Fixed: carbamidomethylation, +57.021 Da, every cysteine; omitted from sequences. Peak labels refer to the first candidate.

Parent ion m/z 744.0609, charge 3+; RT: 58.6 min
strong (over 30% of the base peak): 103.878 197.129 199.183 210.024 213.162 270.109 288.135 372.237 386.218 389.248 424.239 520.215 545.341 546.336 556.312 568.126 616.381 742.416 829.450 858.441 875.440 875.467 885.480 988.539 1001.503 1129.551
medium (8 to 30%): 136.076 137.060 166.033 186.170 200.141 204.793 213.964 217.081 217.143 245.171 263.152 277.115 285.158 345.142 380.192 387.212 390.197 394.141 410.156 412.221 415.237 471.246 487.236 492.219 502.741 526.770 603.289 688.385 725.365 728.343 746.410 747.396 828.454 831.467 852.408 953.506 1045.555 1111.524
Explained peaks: 136.076 imm Y, 270.109 int(DGP), 380.192 b7-NH3++, 389.248 y3, 471.246 int(LIED), 545.341 y5, 556.312 b5, 616.381 y6, 747.396 y15-H2O++, 828.454 y8, 858.441 b8-NH3, 875.467 b8, 885.480 y9, 988.539 b9, 1111.524 y11-H2O, 1129.551 y11
Proposed peptide: QIAKDYGVLIEDGPDAGVTLR
Conf.: high
Modifications: none
Chemical formula: C98H160N26O33
Theoretical neutral mass: 2229.1641 Da
Cleavages seen: 9 of 20
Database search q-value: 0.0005
From protein: Peroxiredoxin (CHLRE_02g114600v5, A8I2V3)
Position in protein: 107-127

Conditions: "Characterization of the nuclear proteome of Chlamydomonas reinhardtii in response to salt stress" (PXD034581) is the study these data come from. Sample origin: Chlamydomonas reinhardtii. Recorded for this sample: strain: CC-503 cw92 mt+; material: cells; extract: nuclear proteins; medium: TAP medium; time: 24 h. The peptides come from proteins digested with trypsin. Instrument: maXis.